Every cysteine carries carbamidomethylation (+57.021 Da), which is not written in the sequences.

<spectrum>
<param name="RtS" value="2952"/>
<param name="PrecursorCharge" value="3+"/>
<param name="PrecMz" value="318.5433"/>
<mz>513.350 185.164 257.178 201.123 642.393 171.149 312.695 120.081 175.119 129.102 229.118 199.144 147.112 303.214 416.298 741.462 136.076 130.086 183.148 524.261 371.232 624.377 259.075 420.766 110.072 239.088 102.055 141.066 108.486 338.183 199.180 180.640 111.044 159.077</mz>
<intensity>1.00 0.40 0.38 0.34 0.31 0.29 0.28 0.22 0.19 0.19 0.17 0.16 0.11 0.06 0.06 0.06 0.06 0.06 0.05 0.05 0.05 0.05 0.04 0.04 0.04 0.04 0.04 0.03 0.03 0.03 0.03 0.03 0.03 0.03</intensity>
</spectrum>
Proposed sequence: LVVEPIKR [confident]
Formula: C44H80N12O11
Precursor error: +1.2 ppm
Intensity explained: 78%
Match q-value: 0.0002
Measured neutral mass: 952.608 Da
Order not fixed by the main ion series: none
Peak labels:
* 175.119 = y1 +R
* 303.214 = y2 +K
* 416.298 = y3 +I
* 513.350 = y4 +P
* 257.178 = y4^2
* 642.393 = y5 +E
* 741.462 = y6 +V
* 371.232 = y6^2
* 420.766 = y7^2 +V
* 624.377 = y5-18
* 312.695 = y5-18^2
* 185.164 = a2
* 171.149 = int VV-28
* 199.144 = int VV
* 201.123 = int VE-28
* 229.118 = int VE
* 102.055 = E immonium

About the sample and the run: Digestion enzyme: trypsin. For these measurements the instrument was Q Exactive HF and fragmentation was done by HCD.